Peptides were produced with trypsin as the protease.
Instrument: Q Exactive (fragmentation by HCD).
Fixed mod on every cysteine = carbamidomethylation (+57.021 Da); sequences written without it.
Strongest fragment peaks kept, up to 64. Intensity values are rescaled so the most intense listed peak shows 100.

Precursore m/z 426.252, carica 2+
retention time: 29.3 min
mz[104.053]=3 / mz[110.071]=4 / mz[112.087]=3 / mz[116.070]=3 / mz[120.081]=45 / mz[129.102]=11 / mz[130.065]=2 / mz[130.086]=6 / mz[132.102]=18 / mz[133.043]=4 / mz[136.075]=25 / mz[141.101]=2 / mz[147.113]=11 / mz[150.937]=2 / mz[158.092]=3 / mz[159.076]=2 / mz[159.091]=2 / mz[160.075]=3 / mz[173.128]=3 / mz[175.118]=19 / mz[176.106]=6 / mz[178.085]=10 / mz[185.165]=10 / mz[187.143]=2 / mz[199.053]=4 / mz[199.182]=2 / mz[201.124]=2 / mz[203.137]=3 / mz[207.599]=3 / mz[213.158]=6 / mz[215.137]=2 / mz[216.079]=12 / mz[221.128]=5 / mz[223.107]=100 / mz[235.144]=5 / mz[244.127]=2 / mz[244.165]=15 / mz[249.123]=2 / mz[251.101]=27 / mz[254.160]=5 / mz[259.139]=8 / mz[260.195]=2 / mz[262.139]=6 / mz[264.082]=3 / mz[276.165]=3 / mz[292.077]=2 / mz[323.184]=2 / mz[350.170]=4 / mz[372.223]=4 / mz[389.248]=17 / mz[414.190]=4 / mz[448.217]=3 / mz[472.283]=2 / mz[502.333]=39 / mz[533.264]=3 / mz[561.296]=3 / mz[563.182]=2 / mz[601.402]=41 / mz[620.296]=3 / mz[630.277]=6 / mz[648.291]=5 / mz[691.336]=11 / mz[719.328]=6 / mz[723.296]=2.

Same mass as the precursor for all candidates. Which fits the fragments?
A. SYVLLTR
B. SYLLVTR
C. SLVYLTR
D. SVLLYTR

A

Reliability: 98%
Fragment matches: 223.11 -> a2, 601.40 -> y5, 502.33 -> y4, 251.10 -> b2, 136.08 -> Imm-Y, 175.12 -> y1, 389.25 -> y3, 185.17 -> VL-CO internal, 259.14 -> y2-NH3, 213.16 -> VL internal, 372.22 -> y3-NH3, 350.17 -> b3, 112.09 -> Imm-R-NH3, 276.17 -> y2, 158.09 -> y1-NH3, 187.14 -> LT-CO internal, 215.14 -> LT internal